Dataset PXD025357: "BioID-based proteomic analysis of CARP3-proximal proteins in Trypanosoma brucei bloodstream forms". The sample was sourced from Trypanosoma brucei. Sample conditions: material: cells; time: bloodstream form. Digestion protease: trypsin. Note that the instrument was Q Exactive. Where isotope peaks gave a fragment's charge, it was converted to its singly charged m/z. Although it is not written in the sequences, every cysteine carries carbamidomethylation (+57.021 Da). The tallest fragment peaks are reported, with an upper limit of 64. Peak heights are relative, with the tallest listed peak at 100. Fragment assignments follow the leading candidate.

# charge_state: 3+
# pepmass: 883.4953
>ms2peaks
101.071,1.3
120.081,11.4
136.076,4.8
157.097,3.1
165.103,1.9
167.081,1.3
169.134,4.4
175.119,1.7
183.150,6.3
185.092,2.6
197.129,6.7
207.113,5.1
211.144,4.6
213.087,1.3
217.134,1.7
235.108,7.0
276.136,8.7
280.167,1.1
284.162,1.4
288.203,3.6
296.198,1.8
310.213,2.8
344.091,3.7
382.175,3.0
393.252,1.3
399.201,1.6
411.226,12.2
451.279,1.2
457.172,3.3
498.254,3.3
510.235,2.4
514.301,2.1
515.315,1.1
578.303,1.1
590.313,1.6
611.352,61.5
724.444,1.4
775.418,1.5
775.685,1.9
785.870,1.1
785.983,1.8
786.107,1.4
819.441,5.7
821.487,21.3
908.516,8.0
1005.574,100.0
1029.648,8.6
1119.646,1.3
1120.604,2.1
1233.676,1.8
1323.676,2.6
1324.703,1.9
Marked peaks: 1005.57 (y9); 611.35 (y5); 821.49 (y7); 411.23 (int(PVVD)); 120.08 (immonium F); 276.14 (int(FQ)); 908.52 (y8); 235.11 (b2); 197.13 (int(PV)); 183.15 (int(LP-CO)); 819.44 (b7); 207.11 (a2); 136.08 (immonium Y); 211.14 (int(LP)); 169.13 (int(PV-CO)); 288.20 (y2); 157.10 (int(SP-CO)); 382.18 (b3); 310.21 (int(PVL)); 185.09 (int(SP)); 510.24 (b4); 514.30 (y4); 1120.60 (b10); 1233.68 (y11); 296.20 (int(PVV)); 175.12 (y1); 284.16 (int(SPV)); 167.08 (int(SP-H2O)); 101.07 (immonium Q)
Peptide: AYFQPVLTLSPVVDLPSPIPPEIR
Probability: 0.99
Modifications: none | Calculated monoisotopic mass: 2647.4625 Da | Mass error: +0.6 ppm | Matched intensity: 86% | Bonds covered: 13 of 23 | From protein: Cleft lip and palate transmembrane protein 1 (CLPTM1) (Tb10.70.5220, Q38BZ8)